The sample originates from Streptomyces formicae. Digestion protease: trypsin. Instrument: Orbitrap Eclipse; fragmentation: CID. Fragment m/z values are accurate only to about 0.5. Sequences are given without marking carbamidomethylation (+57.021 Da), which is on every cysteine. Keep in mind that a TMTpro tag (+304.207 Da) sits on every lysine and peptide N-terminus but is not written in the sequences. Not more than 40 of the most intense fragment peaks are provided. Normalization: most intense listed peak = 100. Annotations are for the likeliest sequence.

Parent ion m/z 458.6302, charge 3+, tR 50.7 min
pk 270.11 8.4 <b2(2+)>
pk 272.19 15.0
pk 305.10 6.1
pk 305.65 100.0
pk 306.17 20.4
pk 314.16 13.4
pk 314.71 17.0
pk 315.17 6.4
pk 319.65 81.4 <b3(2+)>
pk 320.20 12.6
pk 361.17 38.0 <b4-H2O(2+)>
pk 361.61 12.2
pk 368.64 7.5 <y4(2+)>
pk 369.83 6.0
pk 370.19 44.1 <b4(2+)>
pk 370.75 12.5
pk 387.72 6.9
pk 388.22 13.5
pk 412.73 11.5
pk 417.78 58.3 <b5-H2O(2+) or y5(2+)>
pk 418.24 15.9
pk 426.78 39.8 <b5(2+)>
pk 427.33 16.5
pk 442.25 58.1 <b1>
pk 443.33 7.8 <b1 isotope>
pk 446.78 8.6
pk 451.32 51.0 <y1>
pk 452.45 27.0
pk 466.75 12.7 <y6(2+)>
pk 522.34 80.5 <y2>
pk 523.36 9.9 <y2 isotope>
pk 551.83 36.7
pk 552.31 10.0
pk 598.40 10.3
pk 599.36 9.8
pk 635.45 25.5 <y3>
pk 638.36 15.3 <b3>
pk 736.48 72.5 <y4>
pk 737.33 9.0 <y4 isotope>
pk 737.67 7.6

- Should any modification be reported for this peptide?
  None to report.

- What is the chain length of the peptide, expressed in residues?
  It contains 7 residues.

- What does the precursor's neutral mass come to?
  Subtract 1.00728 from the m/z and multiply the result by 3: 1372.869 Da.

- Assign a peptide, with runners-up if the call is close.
  HPVTLAK
Confidence: 99%

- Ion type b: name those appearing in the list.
  b1, b2, b3, b4 and b5.

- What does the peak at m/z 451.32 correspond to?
  m/z: 451.32 | Ion: y1 | Description: the last residue (K), charge 1+

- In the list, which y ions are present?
  y1, y2, y3, y4 and y6.

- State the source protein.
  Coenzyme F420-dependent N5,N10-methylene tetrahydromethanopterin reductase-related flavin-dependent oxidoreductase (KY5_3997, A0A291QC36), residues 80 to 86; the same sequence is also encoded elsewhere (other genes: 1).